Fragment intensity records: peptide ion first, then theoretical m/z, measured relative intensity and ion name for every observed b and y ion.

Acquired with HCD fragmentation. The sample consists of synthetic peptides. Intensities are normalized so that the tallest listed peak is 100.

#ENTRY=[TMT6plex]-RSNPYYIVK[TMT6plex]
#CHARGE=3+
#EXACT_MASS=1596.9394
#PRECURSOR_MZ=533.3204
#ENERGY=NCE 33
| Ion m/z | Relative intensity | ion |
| :--- | :--- | :--- |
| 475.34 | 100 | y_2 |
| 505.77 | 92 | b_6²⁺ |
| 424.23 | 76 | b_5²⁺ |
| 376.28 | 75 | y_1 |
| 588.43 | 64 | y_3 |
| 751.49 | 57 | y_4 |
| 562.31 | 54 | b_7²⁺ |
| 611.84 | 23 | b_8²⁺ |
| 294.18 | 20 | b_3²⁺ |
| 342.70 | 20 | b_4²⁺ |
| 847.46 | 16 | b_5 |
| 1010.53 | 11 | b_6 |
| 587.35 | 5 | b_3 |
| 237.16 | 4 | b_2²⁺ |
//

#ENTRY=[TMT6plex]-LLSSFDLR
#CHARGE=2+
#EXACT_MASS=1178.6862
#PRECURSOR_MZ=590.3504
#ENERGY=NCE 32
| Ion m/z | Relative intensity | ion |
| :--- | :--- | :--- |
| 288.20 | 100 | y_2 |
| 892.50 | 86 | b_6 |
| 343.25 | 8 | b_1 |
| 175.12 | 7 | y_1 |
| 837.45 | 6 | y_7 |
| 456.34 | 5 | b_2 |
| 630.40 | 4 | b_4 |
| 543.37 | 3 | b_3 |
| 724.36 | 3 | y_6 |
| 1005.58 | 3 | b_7 |
| 777.47 | 2 | b_5 |
//

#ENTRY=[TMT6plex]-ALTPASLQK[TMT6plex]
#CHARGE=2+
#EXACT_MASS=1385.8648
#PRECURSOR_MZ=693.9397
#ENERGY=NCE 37
| Ion m/z | Relative intensity | ion |
| :--- | :--- | :--- |
| 872.54 | 100 | y_6 |
| 515.34 | 84 | b_3 |
| 301.21 | 82 | b_1 |
| 414.29 | 81 | b_2 |
| 376.28 | 40 | y_1 |
| 504.33 | 34 | y_2 |
| 704.45 | 25 | y_4 |
| 973.59 | 22 | y_7 |
| 617.42 | 17 | y_3 |
| 770.46 | 17 | b_6 |
| 1086.67 | 16 | y_8 |
| 683.43 | 12 | b_5 |
| 775.49 | 10 | y_5 |
| 883.55 | 9 | b_7 |
| 1011.60 | 8 | b_8 |
| 436.77 | 4 | y_6²⁺ |
| 612.39 | 1 | b_4 |
//

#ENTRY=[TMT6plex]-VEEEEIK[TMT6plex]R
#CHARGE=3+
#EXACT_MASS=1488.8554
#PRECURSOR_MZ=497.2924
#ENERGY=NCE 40
| Ion m/z | Relative intensity | ion |
| :--- | :--- | :--- |
| 175.12 | 100 | y_1 |
| 845.41 | 31 | b_5 |
| 587.32 | 29 | b_3 |
| 458.28 | 28 | b_2 |
| 716.37 | 28 | b_4 |
| 323.23 | 18 | y_3²⁺ |
| 329.24 | 17 | b_1 |
| 387.76 | 15 | y_4²⁺ |
| 452.28 | 14 | y_5²⁺ |
| 581.32 | 12 | y_7²⁺ |
| 1161.63 | 12 | y_7 |
| 516.80 | 11 | y_6²⁺ |
| 958.49 | 9 | b_6 |
| 266.69 | 5 | y_2²⁺ |
| 1032.59 | 3 | y_6 |
//

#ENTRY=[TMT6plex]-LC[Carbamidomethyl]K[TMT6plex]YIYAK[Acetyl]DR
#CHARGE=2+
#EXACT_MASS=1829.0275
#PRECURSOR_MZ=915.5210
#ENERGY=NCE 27
| Ion m/z | Relative intensity | ion |
| :--- | :--- | :--- |
| 175.12 | 100 | y_1 |
| 828.47 | 27 | b_9²⁺ |
| 343.25 | 19 | b_1 |
| 1655.92 | 16 | b_9 |
| 694.35 | 13 | y_5 |
| 531.29 | 10 | y_4 |
| 860.54 | 10 | b_3 |
| 744.40 | 9 | y_9²⁺ |
| 970.50 | 9 | y_7 |
| 1136.69 | 8 | b_5 |
| 770.95 | 7 | b_8²⁺ |
| 1487.79 | 7 | y_9 |
| 460.25 | 6 | y_3 |
| 503.28 | 6 | b_2 |
| 807.44 | 6 | y_6 |
| 1023.61 | 6 | b_4 |
| 290.15 | 5 | y_2 |
| 568.85 | 5 | b_5²⁺ |
| 650.38 | 5 | b_6²⁺ |
| 664.38 | 4 | y_8²⁺ |
| 685.90 | 4 | b_7²⁺ |
//

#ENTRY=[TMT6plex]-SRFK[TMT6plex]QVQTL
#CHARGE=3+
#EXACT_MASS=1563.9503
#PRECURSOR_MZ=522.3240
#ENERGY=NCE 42
| Ion m/z | Relative intensity | ion |
| :--- | :--- | :--- |
| 489.32 | 100 | b_4²⁺ |
| 132.10 | 78 | y_1 |
| 233.15 | 75 | y_2 |
| 602.88 | 56 | b_6²⁺ |
| 553.35 | 50 | b_5²⁺ |
| 666.91 | 36 | b_7²⁺ |
| 237.16 | 33 | b_2²⁺ |
| 620.37 | 25 | b_3 |
| 624.88 | 25 | y_8²⁺ |
| 473.30 | 17 | b_2 |
| 361.21 | 11 | y_3 |
//

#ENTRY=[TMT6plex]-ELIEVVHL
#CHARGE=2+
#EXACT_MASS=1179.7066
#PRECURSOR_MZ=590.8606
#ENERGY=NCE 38
| Ion m/z | Relative intensity | ion |
| :--- | :--- | :--- |
| 269.16 | 100 | y_2 |
| 714.42 | 88 | b_4 |
| 813.49 | 68 | b_5 |
| 912.56 | 30 | b_6 |
| 585.38 | 24 | b_3 |
| 472.30 | 22 | b_2 |
| 359.21 | 15 | b_1 |
| 368.23 | 7 | y_3 |
| 525.31 | 4 | b_7²⁺ |
| 467.30 | 1 | y_4 |
//

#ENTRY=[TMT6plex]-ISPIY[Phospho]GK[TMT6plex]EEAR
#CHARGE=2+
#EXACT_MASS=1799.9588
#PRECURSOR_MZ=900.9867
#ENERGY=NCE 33
| Ion m/z | Relative intensity | ion |
| :--- | :--- | :--- |
| 861.50 | 100 | y_5 |
| 343.25 | 45 | b_1 |
| 430.29 | 38 | b_2 |
| 246.16 | 22 | y_2 |
| 729.86 | 20 | y_10²⁺ |
| 1371.69 | 15 | y_9 |
| 1458.72 | 15 | y_10 |
| 175.12 | 11 | y_1 |
| 686.35 | 11 | y_9²⁺ |
| 883.45 | 10 | b_5 |
| 375.20 | 9 | y_3 |
| 1555.82 | 6 | b_9 |
| 813.93 | 5 | b_10²⁺ |
| 640.42 | 4 | b_4 |
| 918.52 | 4 | y_6 |
| 1626.85 | 4 | b_10 |
| 504.24 | 3 | y_4 |
| 649.37 | 2 | b_7²⁺ |
| 778.41 | 2 | b_9²⁺ |
| 1161.55 | 2 | y_7 |
| 1426.77 | 1 | b_8 |
//

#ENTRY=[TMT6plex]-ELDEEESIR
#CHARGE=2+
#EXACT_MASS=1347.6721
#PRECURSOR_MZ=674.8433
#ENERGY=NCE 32
| Ion m/z | Relative intensity | ion |
| :--- | :--- | :--- |
| 587.32 | 100 | b_3 |
| 175.12 | 91 | y_1 |
| 762.36 | 68 | y_6 |
| 375.24 | 60 | y_3 |
| 359.21 | 50 | b_1 |
| 504.28 | 44 | y_4 |
| 845.41 | 39 | b_5 |
| 716.37 | 37 | b_4 |
| 974.45 | 35 | b_6 |
| 1061.48 | 33 | b_7 |
| 633.32 | 30 | y_5 |
| 990.47 | 24 | y_8 |
| 472.30 | 18 | b_2 |
| 877.39 | 13 | y_7 |
| 1174.57 | 12 | b_8 |
| 288.20 | 11 | y_2 |
//

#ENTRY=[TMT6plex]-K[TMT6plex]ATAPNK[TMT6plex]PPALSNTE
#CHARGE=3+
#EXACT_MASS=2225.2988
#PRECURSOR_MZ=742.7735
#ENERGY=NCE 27
| Ion m/z | Relative intensity | ion |
| :--- | :--- | :--- |
| 699.96 | 100 | b_7²⁺ |
| 828.41 | 39 | y_8 |
| 415.78 | 36 | b_4²⁺ |
| 249.11 | 21 | y_2 |
| 380.26 | 14 | b_3²⁺ |
| 832.53 | 14 | b_10²⁺ |
| 889.07 | 11 | b_11²⁺ |
| 698.89 | 9 | y_11²⁺ |
| 830.55 | 9 | b_4 |
| 989.61 | 9 | b_13²⁺ |
| 932.58 | 8 | b_12²⁺ |
| 521.33 | 6 | b_6²⁺ |
| 148.06 | 5 | y_1 |
| 748.48 | 5 | b_8²⁺ |
| 329.74 | 4 | b_2²⁺ |
| 759.51 | 4 | b_3 |
| 1396.76 | 4 | y_11 |
| 294.22 | 3 | b_1²⁺ |
| 363.15 | 3 | y_3 |
| 450.18 | 3 | y_4 |
| 464.31 | 2 | b_5²⁺ |
| 563.27 | 2 | y_5 |
| 587.43 | 2 | b_1 |
| 658.47 | 2 | b_2 |
| 1041.65 | 2 | b_6 |
//

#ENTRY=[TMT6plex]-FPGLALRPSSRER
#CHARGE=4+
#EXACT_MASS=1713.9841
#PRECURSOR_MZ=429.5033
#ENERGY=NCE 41
| Ion m/z | Relative intensity | ion |
| :--- | :--- | :--- |
| 377.24 | 100 | b_1 |
| 531.31 | 77 | b_3 |
| 175.12 | 39 | y_1 |
| 366.19 | 25 | y_6²⁺ |
| 621.36 | 13 | y_11²⁺ |
| 644.40 | 13 | b_4 |
| 446.92 | 12 | y_12³⁺ |
| 474.29 | 10 | b_2 |
| 731.38 | 10 | y_6 |
| 304.16 | 7 | y_2 |
| 669.88 | 6 | y_12²⁺ |
| 536.30 | 5 | y_9²⁺ |
| 592.85 | 4 | y_10²⁺ |
| 274.15 | 2 | y_4²⁺ |
| 357.87 | 2 | y_9³⁺ |
| 500.79 | 2 | y_8²⁺ |
| 634.33 | 2 | y_5 |
| 230.63 | 1 | y_3²⁺ |
| 317.67 | 1 | y_5²⁺ |
| 334.19 | 1 | y_8³⁺ |
| 395.57 | 1 | y_10³⁺ |
| 414.57 | 1 | y_11³⁺ |
| 547.29 | 1 | y_4 |
//

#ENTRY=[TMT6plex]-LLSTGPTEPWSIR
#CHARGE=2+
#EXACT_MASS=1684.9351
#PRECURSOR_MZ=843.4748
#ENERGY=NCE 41
| Ion m/z | Relative intensity | ion |
| :--- | :--- | :--- |
| 343.25 | 100 | b_1 |
| 658.37 | 95 | y_5 |
| 175.12 | 56 | y_1 |
| 456.34 | 44 | b_2 |
| 701.44 | 37 | b_5 |
| 543.37 | 30 | b_3 |
| 1230.61 | 27 | y_11 |
| 644.42 | 22 | b_4 |
| 1028.58 | 22 | b_8 |
| 1042.53 | 20 | y_9 |
| 1343.70 | 20 | y_12 |
| 899.54 | 12 | b_7 |
| 1143.58 | 12 | y_10 |
| 985.51 | 11 | y_8 |
| 288.20 | 10 | y_2 |
| 375.24 | 8 | y_3 |
| 787.41 | 5 | y_6 |
| 798.49 | 5 | b_6 |
| 561.31 | 3 | y_4 |
| 888.46 | 3 | y_7 |
//

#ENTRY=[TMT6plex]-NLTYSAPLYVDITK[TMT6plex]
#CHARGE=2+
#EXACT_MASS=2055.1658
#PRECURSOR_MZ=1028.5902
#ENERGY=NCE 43
| Ion m/z | Relative intensity | ion |
| :--- | :--- | :--- |
| 344.21 | 100 | b_1 |
| 558.34 | 61 | b_3 |
| 457.30 | 49 | b_2 |
| 376.28 | 40 | y_1 |
| 808.44 | 40 | b_5 |
| 590.41 | 35 | y_3 |
| 477.32 | 34 | y_2 |
| 721.41 | 30 | b_4 |
| 879.48 | 24 | b_6 |
| 705.43 | 16 | y_4 |
| 1177.70 | 9 | y_8 |
| 804.50 | 6 | y_5 |
| 967.57 | 5 | y_6 |
| 1089.61 | 5 | b_8 |
| 976.53 | 2 | b_7 |
//